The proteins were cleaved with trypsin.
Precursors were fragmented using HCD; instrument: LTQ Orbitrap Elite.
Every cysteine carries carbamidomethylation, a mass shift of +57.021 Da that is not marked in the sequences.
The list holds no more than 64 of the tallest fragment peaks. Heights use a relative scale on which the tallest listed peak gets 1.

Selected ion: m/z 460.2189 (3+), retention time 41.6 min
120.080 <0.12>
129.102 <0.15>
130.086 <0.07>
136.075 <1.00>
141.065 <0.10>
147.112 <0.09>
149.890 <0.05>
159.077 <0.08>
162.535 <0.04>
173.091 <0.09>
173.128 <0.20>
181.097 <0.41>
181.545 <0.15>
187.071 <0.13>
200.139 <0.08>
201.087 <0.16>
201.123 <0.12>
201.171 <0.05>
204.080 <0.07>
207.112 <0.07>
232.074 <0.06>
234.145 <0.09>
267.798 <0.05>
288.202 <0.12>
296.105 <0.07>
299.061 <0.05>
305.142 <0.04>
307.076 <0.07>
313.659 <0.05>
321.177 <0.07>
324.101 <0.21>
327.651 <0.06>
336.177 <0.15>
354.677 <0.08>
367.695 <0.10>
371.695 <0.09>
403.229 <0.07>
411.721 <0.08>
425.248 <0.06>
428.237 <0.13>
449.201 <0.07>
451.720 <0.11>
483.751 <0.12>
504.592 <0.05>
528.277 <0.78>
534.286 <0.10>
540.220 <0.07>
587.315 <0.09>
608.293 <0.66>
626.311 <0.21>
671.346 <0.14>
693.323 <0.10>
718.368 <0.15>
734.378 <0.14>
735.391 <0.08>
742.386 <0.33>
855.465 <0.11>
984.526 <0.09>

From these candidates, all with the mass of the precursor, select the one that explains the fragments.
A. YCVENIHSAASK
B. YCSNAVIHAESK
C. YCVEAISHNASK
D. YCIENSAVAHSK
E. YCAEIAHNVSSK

E fits best. Matching the b and y ions to the spectrum gives 5 for A, 5 for B, 5 for C, 5 for D and 13 for E.

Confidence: secure, 99%
Peak labels:
ion	m/z
y1-H2O	129.102
y1-NH3	130.086
Imm-Y	136.075
y1	147.112
internal AE-CO	173.091
internal AE	201.087
internal CA-CO	204.080
internal CA	232.074
y2	234.145
a2	296.105
y3	321.177
b2	324.101
y6^2	336.177
y7^2	371.695
y8^2	428.237
y9-H2O^2	483.751
y10^2	528.277
y5	534.286
y11^2	608.293
y6	671.346
y7	742.386
y8	855.465